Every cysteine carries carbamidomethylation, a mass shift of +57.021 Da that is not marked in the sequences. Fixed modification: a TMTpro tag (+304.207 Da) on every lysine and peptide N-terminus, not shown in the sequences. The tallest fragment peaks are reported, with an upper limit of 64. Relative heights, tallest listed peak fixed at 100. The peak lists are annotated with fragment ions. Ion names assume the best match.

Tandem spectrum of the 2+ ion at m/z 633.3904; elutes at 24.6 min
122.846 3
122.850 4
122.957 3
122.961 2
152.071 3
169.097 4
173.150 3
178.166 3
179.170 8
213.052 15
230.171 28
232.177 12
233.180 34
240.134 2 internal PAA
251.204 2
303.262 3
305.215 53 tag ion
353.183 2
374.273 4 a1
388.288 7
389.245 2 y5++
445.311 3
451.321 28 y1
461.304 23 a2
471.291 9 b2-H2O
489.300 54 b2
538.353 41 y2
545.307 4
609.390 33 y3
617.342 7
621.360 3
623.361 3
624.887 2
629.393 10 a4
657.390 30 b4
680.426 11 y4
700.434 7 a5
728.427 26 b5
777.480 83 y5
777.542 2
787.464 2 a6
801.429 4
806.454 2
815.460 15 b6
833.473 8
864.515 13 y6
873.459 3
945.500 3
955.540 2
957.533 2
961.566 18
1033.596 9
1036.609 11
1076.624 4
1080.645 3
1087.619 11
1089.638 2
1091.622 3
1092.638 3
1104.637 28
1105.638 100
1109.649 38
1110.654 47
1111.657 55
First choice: PSPAASK - 99%
Modified residues: only the fixed ones
Mass error: +2.1 ppm
Intensity explained: 46%
Backbone bonds with an ion: 6 of 6
Protein match: Thioredoxin-dependent peroxide reductase, mitochondrial (PRDX3, P30048)
Residues: 242-248
Protein's organism: Homo sapiens
Observed mass: 1264.766 Da

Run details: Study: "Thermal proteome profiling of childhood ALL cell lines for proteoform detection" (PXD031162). Organism(s): Homo sapiens. Cells heated 3 min at 8 temperatures (41–63 °C), freeze-thaw lysis, soluble fraction digested with Lys-C/trypsin, TMTpro 16-plex labeled (two cell lines per set), HiRIEF fractionation (pI 3-10), nanoLC C18 on Q Exactive HF, DDA top5 HCD. Experimental condition: material: cells; health: childhood B cell precursor acute lymphoblastic leukemia; extract: soluble protein after heat treatment; fraction: 56. Proteolysis: trypsin. Acquired on Q Exactive HF with HCD.